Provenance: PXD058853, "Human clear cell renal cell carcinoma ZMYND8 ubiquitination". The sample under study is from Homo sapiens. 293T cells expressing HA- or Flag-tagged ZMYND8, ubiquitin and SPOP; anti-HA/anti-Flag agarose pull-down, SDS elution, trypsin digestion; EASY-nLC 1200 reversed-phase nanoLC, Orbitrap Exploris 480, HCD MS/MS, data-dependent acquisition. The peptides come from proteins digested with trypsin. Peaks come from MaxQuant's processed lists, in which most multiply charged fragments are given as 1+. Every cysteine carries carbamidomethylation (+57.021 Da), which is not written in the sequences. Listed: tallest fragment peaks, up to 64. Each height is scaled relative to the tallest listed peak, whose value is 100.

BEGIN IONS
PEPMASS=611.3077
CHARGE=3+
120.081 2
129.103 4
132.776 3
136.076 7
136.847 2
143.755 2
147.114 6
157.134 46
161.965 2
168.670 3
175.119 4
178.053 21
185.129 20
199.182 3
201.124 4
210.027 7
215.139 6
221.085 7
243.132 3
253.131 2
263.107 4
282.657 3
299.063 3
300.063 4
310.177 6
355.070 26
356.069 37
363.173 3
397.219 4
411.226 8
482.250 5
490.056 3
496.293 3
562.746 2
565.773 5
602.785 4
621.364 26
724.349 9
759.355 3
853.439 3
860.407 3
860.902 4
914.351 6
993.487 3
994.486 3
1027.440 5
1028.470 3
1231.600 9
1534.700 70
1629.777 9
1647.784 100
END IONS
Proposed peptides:
1) ALLSSETHQEDPITYK [very strong]
PTMs: none
Molecular formula: C80H126N20O29
Calculated mass: 1830.9000 Da
Share of listed intensity explained: 65%
Bond coverage: 10 of 15
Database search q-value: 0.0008
Neutral mass: 1830.901 Da
Peptide ends: one end was not made by the enzyme
Fragment matches:
ion	m/z
y1-H2O+	129.103
immonium Y	136.076
y1+	147.114
a2+	157.134
b2+	185.129
int(LS)	201.124
int(IT)	215.139
y2+	310.177
y3+	411.226
y9++	565.773
y5+	621.364
y12++	724.349
y13-NH3++	759.355
y8+	993.487
y8+ isotope	994.486
y10+	1231.600
y13+	1534.700
y14-H2O+	1629.777
y14+	1647.784